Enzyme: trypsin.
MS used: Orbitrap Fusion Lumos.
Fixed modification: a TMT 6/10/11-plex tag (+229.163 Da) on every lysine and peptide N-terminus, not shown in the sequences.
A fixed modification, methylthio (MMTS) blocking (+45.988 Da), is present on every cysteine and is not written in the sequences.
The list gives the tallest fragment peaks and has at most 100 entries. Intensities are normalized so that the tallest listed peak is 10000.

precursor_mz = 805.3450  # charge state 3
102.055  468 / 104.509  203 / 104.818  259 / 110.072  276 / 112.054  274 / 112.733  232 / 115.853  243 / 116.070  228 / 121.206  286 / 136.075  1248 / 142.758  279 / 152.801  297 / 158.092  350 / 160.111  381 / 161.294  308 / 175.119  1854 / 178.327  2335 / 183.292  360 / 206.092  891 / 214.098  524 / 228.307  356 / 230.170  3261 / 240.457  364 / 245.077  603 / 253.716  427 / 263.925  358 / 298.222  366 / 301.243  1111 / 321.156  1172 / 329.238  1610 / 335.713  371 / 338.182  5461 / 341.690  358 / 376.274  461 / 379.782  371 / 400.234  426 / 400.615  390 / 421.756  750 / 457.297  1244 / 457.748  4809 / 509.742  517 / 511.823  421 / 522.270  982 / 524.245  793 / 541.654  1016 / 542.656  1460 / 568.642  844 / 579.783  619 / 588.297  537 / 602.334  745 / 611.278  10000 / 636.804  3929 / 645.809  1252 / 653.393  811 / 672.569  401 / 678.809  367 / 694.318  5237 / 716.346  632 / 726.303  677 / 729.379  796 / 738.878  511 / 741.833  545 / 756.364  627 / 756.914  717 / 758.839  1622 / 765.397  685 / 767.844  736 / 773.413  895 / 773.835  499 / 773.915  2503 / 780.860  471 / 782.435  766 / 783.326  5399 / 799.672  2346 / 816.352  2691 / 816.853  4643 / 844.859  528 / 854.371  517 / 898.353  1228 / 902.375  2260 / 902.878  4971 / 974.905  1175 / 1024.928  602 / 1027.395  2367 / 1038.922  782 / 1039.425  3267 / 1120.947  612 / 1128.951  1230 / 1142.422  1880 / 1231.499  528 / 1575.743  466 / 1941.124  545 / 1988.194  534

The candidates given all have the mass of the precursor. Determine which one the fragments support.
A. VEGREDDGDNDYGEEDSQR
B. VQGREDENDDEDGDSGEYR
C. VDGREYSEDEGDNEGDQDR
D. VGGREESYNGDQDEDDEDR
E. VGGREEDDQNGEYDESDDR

B, i.e. VQGREDENDDEDGDSGEYR.

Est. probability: 99%
Fragment assignments:
m/z 611.28: y5
m/z 338.18: y2
m/z 783.33: y7
m/z 694.32: b10++
m/z 457.75: b6++
m/z 816.85: b12++ isotope
m/z 636.80: b9++
m/z 230.17: whole tag
m/z 816.35: b12++
m/z 1027.40: y9
m/z 799.67: prec-NH3+++
m/z 902.38: b14++
m/z 1142.42: y10
m/z 175.12: y1
m/z 758.84: b11++
m/z 329.24: b1
m/z 136.08: immonium Y
m/z 457.30: b2
m/z 898.35: y8
m/z 321.16: y2-NH3
m/z 301.24: a1
m/z 522.27: b7++
m/z 653.39: b4-NH3
m/z 524.25: y4
m/z 1038.92: b17++
m/z 782.44: b5-NH3
m/z 726.30: y6
m/z 245.08: internal-ED
m/z 844.86: b13++
m/z 102.06: immonium E
m/z 400.23: b5++
m/z 335.71: b4++
m/z 158.09: y1-NH3